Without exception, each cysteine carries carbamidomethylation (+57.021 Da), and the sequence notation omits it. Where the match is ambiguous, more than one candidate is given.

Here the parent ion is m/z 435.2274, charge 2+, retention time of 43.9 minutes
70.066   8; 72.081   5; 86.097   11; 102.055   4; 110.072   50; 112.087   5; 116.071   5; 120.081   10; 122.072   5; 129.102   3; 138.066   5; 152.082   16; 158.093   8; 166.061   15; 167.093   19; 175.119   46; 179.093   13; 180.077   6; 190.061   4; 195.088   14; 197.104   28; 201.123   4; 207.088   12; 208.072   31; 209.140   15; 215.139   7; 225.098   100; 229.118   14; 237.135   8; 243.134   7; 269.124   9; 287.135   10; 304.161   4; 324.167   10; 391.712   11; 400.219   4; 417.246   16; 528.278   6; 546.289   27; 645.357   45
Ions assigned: b2 at 225.098; imm H at 110.072; y1 at 175.119; y5 at 645.357; a2 at 197.104; y4 at 546.289; y3 at 417.246; int(HV-CO) at 209.140; int(VE) at 229.118; b2-H2O at 207.088; y6²⁺ at 391.712; imm L/I at 86.097; y2-NH3 at 287.135; b3 at 324.167; y1-NH3 at 158.093; int(HV) at 237.135; int(EI) at 243.134; int(EI-CO) at 215.139; y4-H2O at 528.278; imm V at 72.081; imm R-NH3 at 112.087; y2 at 304.161; y3-NH3 at 400.219; int(VE-CO) at 201.123; imm E at 102.055
ID: SHVEIER
Probability correct: 99%
Chemical formula: C36H60N12O13; Calculated monoisotopic mass: 868.4403 Da; Intensity explained: 74%; Backbone bonds with an ion: 6 of 6; Source protein: Small ribosomal subunit protein uS3 (rpsC, P66552); Residues: 52-58

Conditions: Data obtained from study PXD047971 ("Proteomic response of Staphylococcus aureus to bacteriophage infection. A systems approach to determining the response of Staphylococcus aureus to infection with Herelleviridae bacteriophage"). Origin (species): Staphylococcus aureus. Experimental condition: strain: SA191REV (sequence type 239); material: cells; medium: LB. The peptides come from proteins digested with trypsin. MS instrument: Q Exactive HF.